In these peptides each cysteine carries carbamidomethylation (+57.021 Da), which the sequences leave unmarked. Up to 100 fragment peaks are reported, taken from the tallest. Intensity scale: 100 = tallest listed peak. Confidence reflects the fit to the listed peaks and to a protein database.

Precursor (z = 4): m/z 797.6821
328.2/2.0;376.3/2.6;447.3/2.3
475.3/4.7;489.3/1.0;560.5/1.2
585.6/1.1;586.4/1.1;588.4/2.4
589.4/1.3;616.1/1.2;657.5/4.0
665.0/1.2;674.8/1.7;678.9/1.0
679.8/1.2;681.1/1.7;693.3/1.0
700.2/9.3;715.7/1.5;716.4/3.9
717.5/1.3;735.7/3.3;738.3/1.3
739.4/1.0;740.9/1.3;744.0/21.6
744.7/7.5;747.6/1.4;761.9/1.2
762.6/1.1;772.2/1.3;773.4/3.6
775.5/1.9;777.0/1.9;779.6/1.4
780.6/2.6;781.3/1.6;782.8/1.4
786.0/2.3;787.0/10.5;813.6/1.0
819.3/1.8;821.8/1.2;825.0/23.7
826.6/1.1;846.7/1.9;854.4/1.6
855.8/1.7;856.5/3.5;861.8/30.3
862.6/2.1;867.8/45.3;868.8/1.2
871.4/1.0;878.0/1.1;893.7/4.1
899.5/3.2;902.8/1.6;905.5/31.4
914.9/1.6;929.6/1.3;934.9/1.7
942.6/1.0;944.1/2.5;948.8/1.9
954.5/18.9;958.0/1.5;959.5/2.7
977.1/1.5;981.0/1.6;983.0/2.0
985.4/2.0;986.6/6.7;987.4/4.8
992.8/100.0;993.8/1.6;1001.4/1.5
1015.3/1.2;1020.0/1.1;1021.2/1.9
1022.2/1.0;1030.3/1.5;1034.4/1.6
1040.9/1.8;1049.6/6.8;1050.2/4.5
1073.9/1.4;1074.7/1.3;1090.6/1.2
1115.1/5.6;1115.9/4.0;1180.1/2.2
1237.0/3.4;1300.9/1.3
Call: VIDFLQNEMGATNIR[Label:13C(6)15N(4)]FPETSGIGIK[Label:13C(6)15N(2)]PVSK[Label:13C(6)15N(2)], probability 99%
Precursor error: +1.1 ppm | Intensity explained: 63% | Cleavages seen: 8 of 28 | Organism: Staphylococcus aureus | Measured neutral mass: 3186.699 Da
Annotated peaks: 992.8 = y27(3+), 867.8 = y24(3+), 905.5 = y25(3+), 825.0 = y23(3+), 744.0 = y21(3+), 954.5 = y26(3+), 787.0 = y22(3+), 700.2 = y20(3+), 1049.6 = y20(2+), 1115.1 = y21(2+), 475.3 = b4, 716.4 = b6, 1237.0 = y23(2+), 959.5 = b8, 588.4 = b5, 447.3 = a4, 328.2 = b3, 717.5 = b6 13C

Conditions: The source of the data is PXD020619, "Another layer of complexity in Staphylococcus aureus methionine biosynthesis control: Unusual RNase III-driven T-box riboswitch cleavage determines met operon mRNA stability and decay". This sample is of Staphylococcus aureus subsp. aureus str. Newman origin. Protease for the digest: trypsin. The data were collected using CID fragmentation. Low-resolution MS/MS; allow 0.5 m/z on fragment masses.